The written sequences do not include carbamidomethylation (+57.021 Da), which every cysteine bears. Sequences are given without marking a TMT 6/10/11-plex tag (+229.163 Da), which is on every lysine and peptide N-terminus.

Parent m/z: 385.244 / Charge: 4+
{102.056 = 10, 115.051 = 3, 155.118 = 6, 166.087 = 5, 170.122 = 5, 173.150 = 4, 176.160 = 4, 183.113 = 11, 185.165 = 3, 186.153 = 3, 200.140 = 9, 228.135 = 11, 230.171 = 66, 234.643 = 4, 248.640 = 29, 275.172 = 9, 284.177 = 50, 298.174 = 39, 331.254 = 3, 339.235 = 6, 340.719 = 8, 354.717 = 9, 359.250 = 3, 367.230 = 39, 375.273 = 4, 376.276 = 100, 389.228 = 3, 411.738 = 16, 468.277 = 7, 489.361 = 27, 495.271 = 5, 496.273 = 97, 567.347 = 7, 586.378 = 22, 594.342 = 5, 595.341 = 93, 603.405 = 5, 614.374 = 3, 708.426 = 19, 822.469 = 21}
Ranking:
1. HEVININLK, probability 99%
Modifications: only the fixed ones | Elemental formula: C64[13C]8H122N16[15N]2O18 | Calculated monoisotopic mass: 1536.9394 Da | Intensity explained: 79%
Peak annotations:
mz,ion
102.056,immonium E
200.140,internal IN-CO
228.135,internal IN
230.171,tag ion
248.640,b2++
298.174,b3++
339.235,a1
354.717,b4++
359.250,y1-NH3
367.230,b1
376.276,y1
411.738,b5++
468.277,b6++
489.361,y2
496.273,b2
567.347,a3
595.341,b3
603.405,y3
708.426,b4
822.469,b5

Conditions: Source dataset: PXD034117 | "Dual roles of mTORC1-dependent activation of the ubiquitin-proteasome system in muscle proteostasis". The sample is from Mus musculus. Sample conditions: material: skeletal muscle. Digestion protease: trypsin. Acquired on Q Exactive HF.